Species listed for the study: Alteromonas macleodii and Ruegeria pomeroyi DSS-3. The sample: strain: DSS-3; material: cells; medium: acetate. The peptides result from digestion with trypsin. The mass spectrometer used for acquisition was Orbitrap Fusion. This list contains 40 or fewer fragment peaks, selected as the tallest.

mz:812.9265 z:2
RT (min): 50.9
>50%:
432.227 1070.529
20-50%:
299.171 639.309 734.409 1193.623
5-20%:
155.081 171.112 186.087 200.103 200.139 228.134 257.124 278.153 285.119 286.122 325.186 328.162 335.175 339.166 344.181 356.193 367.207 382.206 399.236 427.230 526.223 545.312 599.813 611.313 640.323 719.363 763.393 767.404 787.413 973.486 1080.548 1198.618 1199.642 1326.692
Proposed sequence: VAQGAKPGEGGQLPGMK
Match confidence: 99%
Monoisotopic mass: 1623.8403 Da; Intensity explained: 77%; From protein: Glutamate synthase [NADPH] large chain (gltB, Q5LLZ6); Residues: 961-977; Order taken from the database: P7-E9, G10-Q12, M16-K17
Fragment ions:
155.08,internal-PG
171.11,b2
186.09,internal-QG
200.10,internal-AQ
200.14,internal-AK
257.12,internal-AQG
278.15,y2
286.12,internal-PGM
299.17,b3
328.16,internal-AQGA
335.18,y3
339.17,b4-NH3
356.19,b4
399.24,a5
427.23,b5
432.23,y4
526.22,internal-PGEGGQ
545.31,y5
599.81,y12++
719.36,y15-NH3++
763.39,y16++
787.41,y8
1070.53,y11
1080.55,b12
1193.62,b13
1198.62,y12
1326.69,y14